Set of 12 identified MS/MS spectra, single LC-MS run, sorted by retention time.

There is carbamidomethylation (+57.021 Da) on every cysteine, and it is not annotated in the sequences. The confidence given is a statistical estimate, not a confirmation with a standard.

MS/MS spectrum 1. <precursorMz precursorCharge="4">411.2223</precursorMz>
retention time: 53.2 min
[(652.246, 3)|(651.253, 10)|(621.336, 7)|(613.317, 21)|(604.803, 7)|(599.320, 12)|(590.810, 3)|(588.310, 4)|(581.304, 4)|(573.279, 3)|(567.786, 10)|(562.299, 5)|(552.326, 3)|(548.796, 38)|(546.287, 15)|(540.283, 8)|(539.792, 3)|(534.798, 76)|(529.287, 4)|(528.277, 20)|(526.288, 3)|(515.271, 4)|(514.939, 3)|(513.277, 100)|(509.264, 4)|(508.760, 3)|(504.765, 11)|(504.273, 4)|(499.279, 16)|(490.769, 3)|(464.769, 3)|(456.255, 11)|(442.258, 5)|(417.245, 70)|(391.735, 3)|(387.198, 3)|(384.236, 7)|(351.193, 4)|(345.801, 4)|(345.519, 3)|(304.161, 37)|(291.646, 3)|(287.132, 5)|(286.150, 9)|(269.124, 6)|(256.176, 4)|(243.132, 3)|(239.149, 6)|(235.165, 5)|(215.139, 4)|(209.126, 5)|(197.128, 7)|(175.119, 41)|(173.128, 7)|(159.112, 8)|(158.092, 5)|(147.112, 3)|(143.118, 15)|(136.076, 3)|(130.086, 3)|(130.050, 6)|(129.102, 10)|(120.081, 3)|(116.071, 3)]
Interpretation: VRQLERENAELER
Est. probability: 0.99
Intensity explained: 65%
Cleavages seen: 12 of 12
Observed mass: 1640.860 Da
Residues whose order the peaks leave open: none
Peak annotations: b8^2 513.277, y3 417.245, y1 175.119, b9^2 548.796, y2 304.161, b10^2 613.317, y4-H2O 528.277, y4 546.287, y5-H2O 599.320, b8-NH3^2 504.765, b7^2 456.255, y2-H2O 286.150, b9-NH3^2 540.283, b3 384.236, b10-NH3^2 604.803, b2-NH3 239.149, y3^2 209.126, y1-NH3 158.092, y2-NH3 287.132, b2 256.176, int LE-CO 215.139, b8-H2O^2 504.273, y12^3 13C 515.271, y8^2 13C 509.264, b9-H2O^2 539.792, y9^2 573.279, int LE 243.132, b2-NH3^2 120.081, b6^2 391.735, y8^2 508.760, y12^3 514.939

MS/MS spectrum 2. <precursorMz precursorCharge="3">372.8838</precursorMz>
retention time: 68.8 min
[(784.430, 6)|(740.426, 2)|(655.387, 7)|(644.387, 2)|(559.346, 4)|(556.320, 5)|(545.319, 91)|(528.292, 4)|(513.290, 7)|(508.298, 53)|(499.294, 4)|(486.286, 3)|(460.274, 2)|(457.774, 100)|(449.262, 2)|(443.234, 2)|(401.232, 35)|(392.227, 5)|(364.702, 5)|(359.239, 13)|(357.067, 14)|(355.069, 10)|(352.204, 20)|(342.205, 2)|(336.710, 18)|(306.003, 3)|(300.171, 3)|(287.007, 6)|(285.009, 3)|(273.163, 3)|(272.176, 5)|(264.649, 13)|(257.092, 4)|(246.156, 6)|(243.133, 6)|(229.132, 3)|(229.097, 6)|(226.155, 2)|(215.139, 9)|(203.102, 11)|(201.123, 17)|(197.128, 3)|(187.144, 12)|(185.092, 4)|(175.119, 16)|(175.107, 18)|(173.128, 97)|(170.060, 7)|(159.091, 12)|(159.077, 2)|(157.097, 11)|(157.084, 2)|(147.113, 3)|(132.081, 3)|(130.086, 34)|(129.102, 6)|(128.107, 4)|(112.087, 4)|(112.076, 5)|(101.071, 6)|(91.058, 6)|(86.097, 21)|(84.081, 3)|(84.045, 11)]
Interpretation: TTLEVLRER
Est. probability: 0.99
Intensity explained: 40%
Cleavages seen: 5 of 8
Species: Homo sapiens
Observed mass: 1115.630 Da
Residues whose order the peaks leave open: V5-E8
Peak annotations: y7^2 457.774, y8^2 508.298, y6^2 401.232, L/I immonium 86.097, y5^2 336.710, a2 175.107, y1 175.119, b2 203.102, E-H2O immonium 84.045, y5-NH3 655.387, y6-NH3 784.430, y6-H2O^2 392.227, y4-NH3 556.320, y8-H2O^2 499.294, b2-H2O 185.092, R-NH3 immonium 112.087, y3-NH3 443.234, y7-NH3^2 449.262

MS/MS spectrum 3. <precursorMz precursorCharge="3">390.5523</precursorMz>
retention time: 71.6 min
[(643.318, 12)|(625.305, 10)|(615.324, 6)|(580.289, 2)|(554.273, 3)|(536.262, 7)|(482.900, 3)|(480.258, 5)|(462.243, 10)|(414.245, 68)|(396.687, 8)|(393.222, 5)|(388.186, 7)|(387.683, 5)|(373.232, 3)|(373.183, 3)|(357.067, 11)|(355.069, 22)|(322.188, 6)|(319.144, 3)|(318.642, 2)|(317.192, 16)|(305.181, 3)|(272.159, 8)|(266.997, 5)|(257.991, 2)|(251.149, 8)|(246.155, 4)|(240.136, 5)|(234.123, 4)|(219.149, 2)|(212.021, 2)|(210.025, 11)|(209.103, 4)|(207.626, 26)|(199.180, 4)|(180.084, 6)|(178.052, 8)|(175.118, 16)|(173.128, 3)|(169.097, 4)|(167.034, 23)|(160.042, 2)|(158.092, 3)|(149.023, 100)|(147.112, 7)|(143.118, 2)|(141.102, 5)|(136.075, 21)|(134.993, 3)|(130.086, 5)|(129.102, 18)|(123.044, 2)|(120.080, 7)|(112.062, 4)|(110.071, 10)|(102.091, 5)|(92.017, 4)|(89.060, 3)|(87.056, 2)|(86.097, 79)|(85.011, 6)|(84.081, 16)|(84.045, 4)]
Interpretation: LHAASYLPAAR
Est. probability: 0.99
Intensity explained: 47%
Cleavages seen: 9 of 10
Species: Homo sapiens
Observed mass: 1168.635 Da
Residues whose order the peaks leave open: L1-H2
Peak annotations: L/I immonium 86.097, y4 414.245, y4^2 207.626, Y immonium 136.075, y3 317.192, y1 175.118, b6 643.318, H immonium 110.071, b6-H2O 625.305, b5-H2O 462.243, b2 251.149, b3 322.188, a6 615.324, b5 480.258, int PA-CO 141.102, b4 393.222, int PA 169.097, y2 246.155, int HA 209.103, y1-NH3 158.092

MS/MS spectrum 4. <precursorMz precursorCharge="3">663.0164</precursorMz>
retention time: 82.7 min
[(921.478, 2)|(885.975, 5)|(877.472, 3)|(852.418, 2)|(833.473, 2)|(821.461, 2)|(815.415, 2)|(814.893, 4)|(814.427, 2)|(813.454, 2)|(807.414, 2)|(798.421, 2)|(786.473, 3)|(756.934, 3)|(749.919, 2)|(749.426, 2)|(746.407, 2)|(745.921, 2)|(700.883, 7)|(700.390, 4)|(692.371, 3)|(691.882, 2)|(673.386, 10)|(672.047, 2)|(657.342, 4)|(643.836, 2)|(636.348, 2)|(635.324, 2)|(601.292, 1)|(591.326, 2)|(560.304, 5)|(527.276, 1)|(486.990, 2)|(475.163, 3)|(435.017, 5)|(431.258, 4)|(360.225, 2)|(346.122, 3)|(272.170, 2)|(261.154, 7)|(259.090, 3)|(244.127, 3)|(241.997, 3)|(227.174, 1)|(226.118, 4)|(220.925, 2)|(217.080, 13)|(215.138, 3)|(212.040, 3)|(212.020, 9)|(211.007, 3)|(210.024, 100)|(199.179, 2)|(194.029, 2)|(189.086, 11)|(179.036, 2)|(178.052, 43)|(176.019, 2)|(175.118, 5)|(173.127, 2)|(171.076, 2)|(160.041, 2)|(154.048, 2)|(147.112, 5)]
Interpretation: SEEELKDKNQLLEAVNK
Est. probability: 0.99
Intensity explained: 28%
Cleavages seen: 12 of 16
Species: Homo sapiens
Observed mass: 1986.027 Da
Residues whose order the peaks leave open: S1-E2, D7-Q10
Peak annotations: b2 217.080, a2 189.086, y6 673.386, y2 261.154, y15^2 885.975, y5 560.304, y1 147.112, y4 431.258, prec-NH3^3 657.342, y12^2 700.390, y7 786.473, b3 346.122, b4 475.163, y13^2 756.934, y2-NH3 244.127, y15-NH3^2 877.472, y14^2 821.461, y11^2 636.348, y3 360.225, y12-NH3^2 691.882, b10^2 601.292

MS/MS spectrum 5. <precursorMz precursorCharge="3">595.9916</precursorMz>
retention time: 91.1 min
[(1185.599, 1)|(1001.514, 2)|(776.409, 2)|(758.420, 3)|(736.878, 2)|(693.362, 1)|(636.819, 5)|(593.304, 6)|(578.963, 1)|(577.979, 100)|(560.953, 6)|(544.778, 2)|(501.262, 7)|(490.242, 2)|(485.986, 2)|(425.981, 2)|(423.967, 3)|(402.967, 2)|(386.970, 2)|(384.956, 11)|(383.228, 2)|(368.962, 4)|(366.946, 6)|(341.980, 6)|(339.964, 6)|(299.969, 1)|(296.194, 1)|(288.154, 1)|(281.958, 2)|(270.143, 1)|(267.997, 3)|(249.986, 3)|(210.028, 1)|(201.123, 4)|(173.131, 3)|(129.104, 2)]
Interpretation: LSLSLSPSPQTGKPSMR
Est. probability: 0.99
Intensity explained: 18%
Cleavages seen: 9 of 16
Species: Homo sapiens
Observed mass: 1784.953 Da
Residues whose order the peaks leave open: L1-S2, P9-Q10, T11-K13, P14-R17
Peak annotations: y9^2 501.262, y11^2 593.304, y12^2 636.819, b2 201.123, y14^2 736.878, y9 1001.514, y10^2 544.778, y4 490.242, y7 776.409, b4-H2O 383.228, y13^2 693.362, y11 1185.599, b3-H2O 296.194

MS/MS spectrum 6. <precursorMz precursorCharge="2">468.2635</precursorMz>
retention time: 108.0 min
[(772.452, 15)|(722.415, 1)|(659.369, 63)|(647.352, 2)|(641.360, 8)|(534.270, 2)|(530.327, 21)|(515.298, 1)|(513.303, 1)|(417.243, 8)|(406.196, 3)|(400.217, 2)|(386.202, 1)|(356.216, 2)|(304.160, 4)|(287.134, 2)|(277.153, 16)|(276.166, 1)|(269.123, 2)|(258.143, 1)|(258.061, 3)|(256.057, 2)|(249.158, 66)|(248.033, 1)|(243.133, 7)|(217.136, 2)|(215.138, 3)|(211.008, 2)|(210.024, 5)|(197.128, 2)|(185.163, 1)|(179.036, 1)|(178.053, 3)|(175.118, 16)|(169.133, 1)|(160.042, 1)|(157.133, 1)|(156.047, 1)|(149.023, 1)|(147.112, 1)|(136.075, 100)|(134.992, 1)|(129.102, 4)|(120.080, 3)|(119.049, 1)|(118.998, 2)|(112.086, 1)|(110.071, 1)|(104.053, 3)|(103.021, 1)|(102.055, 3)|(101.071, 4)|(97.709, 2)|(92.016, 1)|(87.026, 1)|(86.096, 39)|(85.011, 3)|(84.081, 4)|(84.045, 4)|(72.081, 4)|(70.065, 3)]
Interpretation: YLELLER
Est. probability: 0.99
Intensity explained: 83%
Cleavages seen: 6 of 6
Observed mass: 934.512 Da
Residues whose order the peaks leave open: none
Peak annotations: Y immonium 136.075, a2 249.158, y5 659.369, L/I immonium 86.096, y4 530.327, y1 175.118, b2 277.153, y6 772.452, y3 417.243, y5-H2O 641.360, int LE 243.133, y2 304.160, E-H2O immonium 84.045, int LE-CO 215.138, b3 406.196, E immonium 102.055, y2-NH3 287.134, y3-NH3 400.217, int LEL 356.216, R-NH3 immonium 112.086, y4-NH3 513.303

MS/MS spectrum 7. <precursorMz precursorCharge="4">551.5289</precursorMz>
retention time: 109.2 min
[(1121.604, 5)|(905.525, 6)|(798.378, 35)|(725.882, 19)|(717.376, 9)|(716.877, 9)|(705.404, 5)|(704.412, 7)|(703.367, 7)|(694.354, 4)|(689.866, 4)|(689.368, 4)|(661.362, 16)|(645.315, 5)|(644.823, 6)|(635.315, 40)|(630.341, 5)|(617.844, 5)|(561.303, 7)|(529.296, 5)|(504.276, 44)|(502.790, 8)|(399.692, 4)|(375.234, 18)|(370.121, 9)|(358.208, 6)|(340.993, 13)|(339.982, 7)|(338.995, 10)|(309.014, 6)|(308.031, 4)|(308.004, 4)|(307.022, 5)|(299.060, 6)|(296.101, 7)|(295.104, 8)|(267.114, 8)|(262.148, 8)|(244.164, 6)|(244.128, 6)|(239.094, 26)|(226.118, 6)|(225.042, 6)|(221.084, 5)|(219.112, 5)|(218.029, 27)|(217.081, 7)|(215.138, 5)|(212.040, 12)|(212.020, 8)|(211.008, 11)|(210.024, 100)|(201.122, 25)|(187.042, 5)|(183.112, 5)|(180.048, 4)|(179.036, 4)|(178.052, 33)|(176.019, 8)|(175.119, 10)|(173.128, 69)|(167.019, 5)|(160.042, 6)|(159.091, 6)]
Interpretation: DKATLTADKSSSTVYMELSR
Est. probability: 0.99
Intensity explained: 26%
Cleavages seen: 9 of 19
Observed mass: 2202.086 Da
Residues whose order the peaks leave open: D1-K2, A3-L5, A7-V14
Peak annotations: y4 504.276, y5 635.315, y6 798.378, y3 375.234, y1 175.119, y2 262.148, b14^2 703.367, b13-H2O^2 644.823, y3-NH3 358.208, b2-H2O 226.118, b2 244.128, b6 630.341, b5 529.296, b13-NH3^2 645.315, y6^2 399.692

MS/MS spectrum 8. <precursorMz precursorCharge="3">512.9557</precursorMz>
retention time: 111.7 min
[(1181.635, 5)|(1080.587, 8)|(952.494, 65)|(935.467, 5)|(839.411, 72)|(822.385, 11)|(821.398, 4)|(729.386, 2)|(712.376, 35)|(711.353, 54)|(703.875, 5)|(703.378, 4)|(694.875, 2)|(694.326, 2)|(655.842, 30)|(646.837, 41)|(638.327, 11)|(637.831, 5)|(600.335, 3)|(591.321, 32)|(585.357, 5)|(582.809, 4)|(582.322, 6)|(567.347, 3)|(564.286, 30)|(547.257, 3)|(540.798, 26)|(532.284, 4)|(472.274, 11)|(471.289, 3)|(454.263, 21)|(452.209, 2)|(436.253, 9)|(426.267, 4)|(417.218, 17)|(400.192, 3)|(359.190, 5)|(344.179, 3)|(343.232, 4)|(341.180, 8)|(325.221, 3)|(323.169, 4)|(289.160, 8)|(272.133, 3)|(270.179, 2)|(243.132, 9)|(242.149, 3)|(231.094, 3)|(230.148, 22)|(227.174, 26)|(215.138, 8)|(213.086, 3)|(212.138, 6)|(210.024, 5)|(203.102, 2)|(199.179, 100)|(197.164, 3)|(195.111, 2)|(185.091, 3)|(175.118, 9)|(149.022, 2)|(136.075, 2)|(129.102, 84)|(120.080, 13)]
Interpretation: LLETKLQFFQNR
Est. probability: 0.99
Intensity explained: 77%
Cleavages seen: 10 of 11
Observed mass: 1535.845 Da
Residues whose order the peaks leave open: none
Peak annotations: a2 199.179, y6 839.411, y7 952.494, y5 711.353, y10-H2O^2 646.837, y9^2 591.321, y4 564.286, y10^2 655.842, b2 227.174, y8^2 540.798, int TK 230.148, y3 417.218, F immonium 120.080, y6-NH3 822.385, int LETK 472.274, y1 175.118, int LE 243.132, y2 289.160, y8 1080.587, int ETK-H2O 341.180, int LE-CO 215.138, y9-H2O^2 582.322, int TK-H2O 212.138, y9 1181.635, int ETK 359.190, y7-NH3 935.467, b5 585.357, y11-NH3^2 703.875, y11-H2O^2 703.378, y9-NH3^2 582.809, int TKL 343.232, y8-NH3^2 532.284, b5-H2O 567.347, y3-NH3 400.192, int LET 344.179, int TKLQ 471.289, int TKL-H2O 325.221, y2-NH3 272.133, int LQ 242.149, int ET-H2O 213.086, y4-NH3 547.257, int ET 231.094, y5-NH3 694.326, int ET-CO 203.102

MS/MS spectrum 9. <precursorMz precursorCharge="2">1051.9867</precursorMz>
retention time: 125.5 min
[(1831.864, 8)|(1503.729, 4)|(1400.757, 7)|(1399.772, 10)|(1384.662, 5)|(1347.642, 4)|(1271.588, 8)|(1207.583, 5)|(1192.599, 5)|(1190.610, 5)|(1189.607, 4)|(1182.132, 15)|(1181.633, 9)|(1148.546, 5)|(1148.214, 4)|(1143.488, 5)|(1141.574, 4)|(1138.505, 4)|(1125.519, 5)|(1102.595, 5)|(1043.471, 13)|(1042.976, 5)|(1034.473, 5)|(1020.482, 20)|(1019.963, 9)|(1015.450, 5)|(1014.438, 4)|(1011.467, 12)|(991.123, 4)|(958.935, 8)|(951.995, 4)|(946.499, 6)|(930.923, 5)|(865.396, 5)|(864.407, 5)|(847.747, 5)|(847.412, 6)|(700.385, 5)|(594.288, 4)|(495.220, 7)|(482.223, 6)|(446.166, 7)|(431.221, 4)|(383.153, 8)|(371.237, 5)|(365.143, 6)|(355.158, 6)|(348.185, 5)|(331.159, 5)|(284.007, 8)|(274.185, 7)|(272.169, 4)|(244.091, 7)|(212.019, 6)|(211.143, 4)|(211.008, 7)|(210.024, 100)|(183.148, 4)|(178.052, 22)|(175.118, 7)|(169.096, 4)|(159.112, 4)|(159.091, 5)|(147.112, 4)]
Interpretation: QDMACLLKEYQEVM(+15.99)NSK
Est. probability: 0.98
Intensity explained: 19%
Cleavages seen: 10 of 16
Observed mass: 2101.959 Da
Residues whose order the peaks leave open: Q1-D2, M3-A4, C5-L6, Y10-E12, N15-S16
Peak annotations: prec-NH3^2 1043.471, y10 1271.588, b4 446.166, y4 495.220, b2 244.091, y9 1143.488, y8 13C 1015.450, prec-H2O^2 1042.976, y3-NH3 331.159, y11 1384.662, y10-CH4SO 1207.583, y3 348.185, y5 594.288, y1 147.112, y4-CH4SO 431.221, y8 1014.438

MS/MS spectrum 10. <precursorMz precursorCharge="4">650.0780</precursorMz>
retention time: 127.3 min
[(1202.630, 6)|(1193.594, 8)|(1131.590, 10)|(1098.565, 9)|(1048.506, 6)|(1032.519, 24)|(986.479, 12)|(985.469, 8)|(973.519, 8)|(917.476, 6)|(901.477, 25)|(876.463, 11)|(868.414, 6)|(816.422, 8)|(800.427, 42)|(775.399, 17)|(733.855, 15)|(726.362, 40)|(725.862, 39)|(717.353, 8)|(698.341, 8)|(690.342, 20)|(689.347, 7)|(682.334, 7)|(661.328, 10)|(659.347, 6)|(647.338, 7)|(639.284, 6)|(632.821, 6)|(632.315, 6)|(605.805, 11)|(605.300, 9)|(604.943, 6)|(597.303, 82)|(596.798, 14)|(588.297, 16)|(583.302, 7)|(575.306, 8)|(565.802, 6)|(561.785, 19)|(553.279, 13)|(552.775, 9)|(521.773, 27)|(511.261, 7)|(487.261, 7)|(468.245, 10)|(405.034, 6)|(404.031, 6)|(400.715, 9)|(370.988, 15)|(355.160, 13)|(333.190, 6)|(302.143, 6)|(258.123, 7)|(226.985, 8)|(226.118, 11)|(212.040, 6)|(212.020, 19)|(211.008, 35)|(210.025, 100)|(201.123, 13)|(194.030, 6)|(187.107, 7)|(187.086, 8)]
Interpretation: KNRPPGAADNTAWAVM(+15.99)TPQELWK
Est. probability: 0.90
Intensity explained: 44%
Cleavages seen: 10 of 22
Observed mass: 2596.283 Da
Residues whose order the peaks leave open: K1-N10, Q19-L21, W22-K23
Peak annotations: b12^2 597.303, y6 800.427, b14^2 13C 726.362, b14^2 725.862, y7 901.477, b13^2 690.342, b11^2 561.785, b15^2 775.399, b12-H2O^2 588.297, b11-NH3^2 553.279, int PQE 355.160, b2-NH3 226.118, int PQEL 468.245, b11-H2O^2 552.775, y6^2 400.715, b12 1193.594, b14-NH3^2 717.353, b10^2 511.261, y8 1048.506, y2 333.190, b18^3 632.315

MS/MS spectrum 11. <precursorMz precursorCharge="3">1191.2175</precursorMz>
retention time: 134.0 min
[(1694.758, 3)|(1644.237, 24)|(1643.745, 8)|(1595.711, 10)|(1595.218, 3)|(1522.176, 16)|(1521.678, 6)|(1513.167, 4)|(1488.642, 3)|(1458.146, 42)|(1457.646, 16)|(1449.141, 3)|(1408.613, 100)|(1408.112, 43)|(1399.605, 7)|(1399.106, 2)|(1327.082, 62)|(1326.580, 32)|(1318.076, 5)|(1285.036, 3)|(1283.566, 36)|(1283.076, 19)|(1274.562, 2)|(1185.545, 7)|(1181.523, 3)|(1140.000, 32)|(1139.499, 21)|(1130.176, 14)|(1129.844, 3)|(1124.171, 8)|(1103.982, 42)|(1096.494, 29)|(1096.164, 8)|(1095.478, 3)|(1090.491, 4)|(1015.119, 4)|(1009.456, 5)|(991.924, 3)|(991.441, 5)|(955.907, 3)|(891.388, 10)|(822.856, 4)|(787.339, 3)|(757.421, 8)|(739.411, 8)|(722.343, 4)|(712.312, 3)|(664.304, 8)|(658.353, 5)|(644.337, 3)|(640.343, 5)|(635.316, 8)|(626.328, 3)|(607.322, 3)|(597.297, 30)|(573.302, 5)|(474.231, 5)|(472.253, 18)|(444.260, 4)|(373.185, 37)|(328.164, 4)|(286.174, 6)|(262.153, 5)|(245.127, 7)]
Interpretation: IATPFQVYSWTAPQAEHAMDCVRAEDAYTSR
Est. probability: 0.99
Intensity explained: 87%
Cleavages seen: 18 of 30
Observed mass: 3570.631 Da
Residues whose order the peaks leave open: I1-A2, W10-T11, P13-Q14, M19-D20, C21-D26, A27-T29, S30-R31
Peak annotations: y24^2 13C 1408.613, y23^2 13C 1327.082, y24^2 1408.112, y19^2 1103.982, y25^2 13C 1458.146, int PFQ 373.185, y20^2 13C 1140.000, y23^2 1326.580, y5 597.297, y28^3 13C 1096.494, y28^2 13C 1644.237, y20^2 1139.499, y22^2 1283.076, int PFQV 472.253, y26^2 13C 1522.176, y25^2 1457.646, y27^2 13C 1595.711, y15^2 891.388, y11^2 664.304, int PFQVY 635.316, b7-H2O 739.411, y28^2 1643.745, y28^3 1096.164, b7 757.421, prec-NH3^3 1185.545, y24-NH3^2 1399.605, y2-NH3 245.127, b3 286.174, y26^2 1521.678, b6-H2O 640.343, y23-NH3^2 1318.076, b6 658.353, int TPFQ 474.231, y2 262.153, y17^2 991.441, y26-NH3^2 1513.167, y14^2 822.856, y21-NH3^2 1181.523, y29^3 1129.844, y19-NH3^2 1095.478, y27^2 1595.218, y25-NH3^2 1449.141, y13^2 787.339, y16^2 955.907, y22-NH3^2 1274.562, y24-H2O^2 1399.106

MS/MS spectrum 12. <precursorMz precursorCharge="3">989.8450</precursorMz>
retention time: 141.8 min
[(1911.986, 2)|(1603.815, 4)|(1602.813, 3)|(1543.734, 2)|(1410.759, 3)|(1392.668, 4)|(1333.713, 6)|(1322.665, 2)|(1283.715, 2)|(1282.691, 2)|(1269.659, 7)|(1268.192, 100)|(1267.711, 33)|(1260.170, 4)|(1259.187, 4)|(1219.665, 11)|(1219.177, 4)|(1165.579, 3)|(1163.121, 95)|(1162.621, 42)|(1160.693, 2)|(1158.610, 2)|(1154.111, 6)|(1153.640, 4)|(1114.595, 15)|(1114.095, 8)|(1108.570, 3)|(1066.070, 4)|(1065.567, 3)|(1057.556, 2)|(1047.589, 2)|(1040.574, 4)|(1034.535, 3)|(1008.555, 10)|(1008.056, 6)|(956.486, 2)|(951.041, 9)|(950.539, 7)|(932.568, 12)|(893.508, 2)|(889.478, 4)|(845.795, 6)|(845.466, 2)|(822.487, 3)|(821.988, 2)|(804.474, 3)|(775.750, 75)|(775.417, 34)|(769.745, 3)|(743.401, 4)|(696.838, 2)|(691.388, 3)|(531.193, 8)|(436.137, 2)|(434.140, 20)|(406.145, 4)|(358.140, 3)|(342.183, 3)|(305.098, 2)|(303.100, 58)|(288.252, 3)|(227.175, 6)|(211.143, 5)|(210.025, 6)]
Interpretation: (+42.01)-MEMPLPPDDQELRNVIDKLAQFVAR
Est. probability: 0.99
Intensity explained: 48%
Cleavages seen: 13 of 24
Species: Homo sapiens
Observed mass: 2966.513 Da
Residues whose order the peaks leave open: M1-E2, Q10-E11, L12-I16, A20-R25
Peak annotations: y20^2 13C 1163.121, b2 303.100, y20^2 1162.621, b3 434.140, y19^2 13C 1114.595, y8 932.568, y17^2 13C 1008.555, y16^2 13C 951.041, b4 531.193, y19^2 1114.095, y16^2 950.539, y20-NH3^2 1154.111, y17^2 1008.056, a3 406.145, y21^2 1219.177, y18^2 13C 1066.070, y22-NH3^2 1259.187, int MPL 342.183, y14^2 13C 822.487, b20-H2O^2 1165.579, y6 691.388, y18^2 1065.567, int EMP 358.140, y7 804.474, y9 1047.589, y14^2 821.988, y22^3 845.466

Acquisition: The study's record names Homo sapiens and Mus musculus. Enzyme: trypsin. Measurements were performed with Q Exactive as the instrument.